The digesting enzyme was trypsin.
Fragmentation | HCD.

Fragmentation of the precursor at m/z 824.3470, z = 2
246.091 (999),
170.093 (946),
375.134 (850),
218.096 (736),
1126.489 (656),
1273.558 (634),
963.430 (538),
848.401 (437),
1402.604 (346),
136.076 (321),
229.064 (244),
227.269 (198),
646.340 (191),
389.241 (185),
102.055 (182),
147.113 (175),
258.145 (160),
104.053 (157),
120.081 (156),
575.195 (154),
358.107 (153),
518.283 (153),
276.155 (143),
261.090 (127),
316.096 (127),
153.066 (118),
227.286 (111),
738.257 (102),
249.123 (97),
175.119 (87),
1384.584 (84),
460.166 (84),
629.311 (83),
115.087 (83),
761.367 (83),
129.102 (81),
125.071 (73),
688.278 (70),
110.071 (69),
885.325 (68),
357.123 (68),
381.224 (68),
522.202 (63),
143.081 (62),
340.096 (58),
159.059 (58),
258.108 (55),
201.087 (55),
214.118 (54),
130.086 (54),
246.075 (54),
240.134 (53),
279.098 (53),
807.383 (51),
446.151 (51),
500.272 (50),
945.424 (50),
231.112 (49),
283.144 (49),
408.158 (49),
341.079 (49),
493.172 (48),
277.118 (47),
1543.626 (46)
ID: NMEFYDSDQEIEK
Confidence: 99%
Modified residues: none
Mass error: +1.5 ppm
Matched intensity: 74%
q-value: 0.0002
Observed mass: 1646.679 Da
Assignments:
246.091 (999) b2,
170.093 (946) unknown,
375.134 (850) b3,
218.096 (736) a2,
1126.489 (656) y9,
1273.558 (634) y10,
963.430 (538) y8,
848.401 (437) y7,
1402.604 (346) y11,
136.076 (321) immonium Y,
229.064 (244) b2-NH3,
227.269 (198) unknown,
646.340 (191) y5,
389.241 (185) y3,
102.055 (182) immonium E,
147.113 (175) y1,
258.145 (160) y2-H2O,
104.053 (157) immonium M,
120.081 (156) immonium F,
575.195 (154) unknown,
358.107 (153) b3-NH3,
518.283 (153) y4,
276.155 (143) y2,
261.090 (127) int ME,
316.096 (127) unknown,
153.066 (118) unknown,
227.286 (111) unknown,
738.257 (102) unknown,
249.123 (97) int EF-CO,
175.119 (87) unknown,
1384.584 (84) y11-H2O,
460.166 (84) int SDQE,
629.311 (83) y5-NH3,
115.087 (83) unknown,
761.367 (83) y6,
129.102 (81) y1-H2O,
125.071 (73) unknown,
688.278 (70) unknown,
110.071 (69) unknown,
885.325 (68) unknown,
357.123 (68) b3-H2O,
381.224 (68) unknown,
522.202 (63) b4,
143.081 (62) unknown,
340.096 (58) unknown,
159.059 (58) unknown,
258.108 (55) int QE,
201.087 (55) unknown,
214.118 (54) unknown,
130.086 (54) y1-NH3,
246.075 (54) unknown,
240.134 (53) unknown,
279.098 (53) int YD,
807.383 (51) unknown,
446.151 (51) int DSDQ,
500.272 (50) y4-H2O,
945.424 (50) y8-H2O,
231.112 (49) unknown,
283.144 (49) unknown,
408.158 (49) int MEF,
341.079 (49) unknown,
493.172 (48) unknown,
277.118 (47) int EF,
1543.626 (46) unknown